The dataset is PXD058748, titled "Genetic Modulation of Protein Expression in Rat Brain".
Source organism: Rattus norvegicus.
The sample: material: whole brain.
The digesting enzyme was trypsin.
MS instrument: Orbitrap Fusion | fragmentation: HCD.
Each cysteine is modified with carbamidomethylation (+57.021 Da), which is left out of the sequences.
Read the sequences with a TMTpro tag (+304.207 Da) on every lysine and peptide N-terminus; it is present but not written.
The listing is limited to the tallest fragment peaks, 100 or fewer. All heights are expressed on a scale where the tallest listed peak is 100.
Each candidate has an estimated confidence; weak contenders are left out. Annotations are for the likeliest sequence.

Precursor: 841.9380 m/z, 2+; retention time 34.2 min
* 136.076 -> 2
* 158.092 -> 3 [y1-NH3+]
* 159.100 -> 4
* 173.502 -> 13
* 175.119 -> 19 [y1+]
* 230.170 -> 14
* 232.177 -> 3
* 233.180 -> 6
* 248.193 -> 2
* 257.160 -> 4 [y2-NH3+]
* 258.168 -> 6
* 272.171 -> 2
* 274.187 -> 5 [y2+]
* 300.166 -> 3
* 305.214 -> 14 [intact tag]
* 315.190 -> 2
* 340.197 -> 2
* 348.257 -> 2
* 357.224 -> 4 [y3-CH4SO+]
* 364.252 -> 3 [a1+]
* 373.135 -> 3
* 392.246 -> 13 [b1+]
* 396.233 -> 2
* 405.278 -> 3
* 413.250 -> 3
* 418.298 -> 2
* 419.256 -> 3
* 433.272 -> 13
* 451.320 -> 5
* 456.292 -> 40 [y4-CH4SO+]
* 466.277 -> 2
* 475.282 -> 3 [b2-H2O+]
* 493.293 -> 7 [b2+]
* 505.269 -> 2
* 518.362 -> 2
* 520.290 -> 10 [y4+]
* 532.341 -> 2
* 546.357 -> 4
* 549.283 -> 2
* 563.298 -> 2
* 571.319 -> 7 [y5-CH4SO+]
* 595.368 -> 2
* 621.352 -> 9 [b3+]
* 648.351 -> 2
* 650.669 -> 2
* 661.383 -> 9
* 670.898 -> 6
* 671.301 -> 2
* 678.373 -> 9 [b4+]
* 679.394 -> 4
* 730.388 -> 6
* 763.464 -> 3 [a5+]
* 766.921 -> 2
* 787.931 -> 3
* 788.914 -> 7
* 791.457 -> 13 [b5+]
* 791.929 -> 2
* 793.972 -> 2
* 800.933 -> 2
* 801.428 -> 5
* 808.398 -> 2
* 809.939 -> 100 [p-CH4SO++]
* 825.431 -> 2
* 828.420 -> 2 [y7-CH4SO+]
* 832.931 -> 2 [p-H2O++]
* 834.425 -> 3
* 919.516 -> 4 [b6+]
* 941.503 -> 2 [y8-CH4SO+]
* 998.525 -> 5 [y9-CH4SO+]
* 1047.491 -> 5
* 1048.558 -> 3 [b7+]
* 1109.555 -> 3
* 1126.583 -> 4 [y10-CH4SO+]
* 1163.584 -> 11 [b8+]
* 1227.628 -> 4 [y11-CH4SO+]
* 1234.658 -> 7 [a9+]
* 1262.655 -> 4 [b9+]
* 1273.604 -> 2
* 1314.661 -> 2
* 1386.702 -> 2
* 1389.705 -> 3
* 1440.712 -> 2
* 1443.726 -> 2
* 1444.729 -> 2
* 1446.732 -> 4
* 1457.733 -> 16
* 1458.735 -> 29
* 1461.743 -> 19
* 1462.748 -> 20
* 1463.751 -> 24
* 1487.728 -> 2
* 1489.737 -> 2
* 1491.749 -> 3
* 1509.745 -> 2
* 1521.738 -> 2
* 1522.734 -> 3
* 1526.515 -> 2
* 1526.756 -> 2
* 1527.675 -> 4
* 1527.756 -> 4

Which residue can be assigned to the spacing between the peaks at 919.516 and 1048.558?
The step is 129.042; glutamate (E) has residue mass 129.043 and matches it.

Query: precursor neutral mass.
Result 1681.861 Da; calc: (m/z − 1.00728) × 2.

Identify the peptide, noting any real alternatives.
STQGLQEDVM(+15.99)VR
Match probability: 99%

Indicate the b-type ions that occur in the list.
b1, b2, b3, b4, b5, b6, b7, b8 and b9.

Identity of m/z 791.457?
The peak at m/z 791.457 is b5+: the first 5 residues (STQGL), charge 1+.